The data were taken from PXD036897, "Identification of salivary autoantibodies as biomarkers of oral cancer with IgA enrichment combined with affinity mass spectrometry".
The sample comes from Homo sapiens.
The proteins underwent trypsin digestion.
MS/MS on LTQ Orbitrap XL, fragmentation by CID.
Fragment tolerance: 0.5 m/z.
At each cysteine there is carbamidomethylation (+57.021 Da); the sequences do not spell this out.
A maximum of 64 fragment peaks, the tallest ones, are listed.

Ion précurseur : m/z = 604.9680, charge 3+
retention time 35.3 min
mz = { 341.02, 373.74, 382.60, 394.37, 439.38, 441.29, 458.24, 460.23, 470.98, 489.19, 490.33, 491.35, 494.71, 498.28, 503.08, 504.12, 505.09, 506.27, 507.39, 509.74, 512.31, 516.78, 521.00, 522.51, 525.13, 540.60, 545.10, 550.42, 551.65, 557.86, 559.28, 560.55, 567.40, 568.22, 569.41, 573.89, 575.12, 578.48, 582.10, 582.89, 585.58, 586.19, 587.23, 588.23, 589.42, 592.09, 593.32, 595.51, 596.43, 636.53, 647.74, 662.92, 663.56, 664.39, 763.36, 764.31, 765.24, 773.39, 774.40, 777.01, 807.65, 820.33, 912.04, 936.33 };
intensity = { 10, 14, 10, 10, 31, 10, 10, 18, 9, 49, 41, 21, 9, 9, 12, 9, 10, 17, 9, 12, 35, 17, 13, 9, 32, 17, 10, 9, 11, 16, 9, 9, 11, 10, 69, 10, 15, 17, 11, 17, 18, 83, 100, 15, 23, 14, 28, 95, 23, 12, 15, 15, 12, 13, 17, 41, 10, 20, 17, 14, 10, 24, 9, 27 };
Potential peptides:
- DNSKNTLYLQM[Oxidation]NSLR | 0.80
Peaks accounted for:
489.19,y4
764.31,y6
439.38,y7^2
521.00,y8^2
559.28,b5
773.39,b7
936.33,b8
525.13,b9^2
589.42,b10^2
662.92,b11^2
763.36,b13^2
765.24,y6 M+1